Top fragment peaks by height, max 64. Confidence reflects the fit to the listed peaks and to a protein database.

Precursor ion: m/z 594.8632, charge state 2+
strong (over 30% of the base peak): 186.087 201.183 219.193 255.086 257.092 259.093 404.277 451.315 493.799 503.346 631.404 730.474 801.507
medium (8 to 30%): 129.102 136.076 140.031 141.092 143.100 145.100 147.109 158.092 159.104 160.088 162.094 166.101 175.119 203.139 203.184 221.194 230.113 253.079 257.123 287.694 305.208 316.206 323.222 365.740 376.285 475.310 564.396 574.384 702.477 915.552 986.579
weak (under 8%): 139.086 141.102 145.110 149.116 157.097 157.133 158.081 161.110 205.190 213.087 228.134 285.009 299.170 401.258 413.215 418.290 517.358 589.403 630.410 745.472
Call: [iTRAQ8plex]-VVAGVANALA (confidence 99%)
Mods: an iTRAQ 8-plex tag on the N-terminus | Elemental formula: C46[13C]7H93N14[15N]O15 | Intensity explained: 34% | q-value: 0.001 | Precursor neutral mass: 1187.712 Da | Peptide ends: one end was not made by the enzyme | Stretches of unproven order: L9-A10
Fragment ions: 203.139 y2, 404.277 b1, 503.346 b2, 574.384 b3, 631.404 b4, 730.474 b5, 801.507 b6, 915.552 b7, 986.579 b8, 376.285 a1, 702.477 a5, 228.134 int VAG, 257.123 int ANA, 299.170 int NAL, 305.208 whole tag

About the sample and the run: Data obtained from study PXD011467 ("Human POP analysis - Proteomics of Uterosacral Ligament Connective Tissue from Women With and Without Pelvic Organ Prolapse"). The analysed material came from Homo sapiens. Recorded for this sample: material: uterosacral ligament connective tissue. Enzyme: trypsin. Spectrometer: Q Exactive.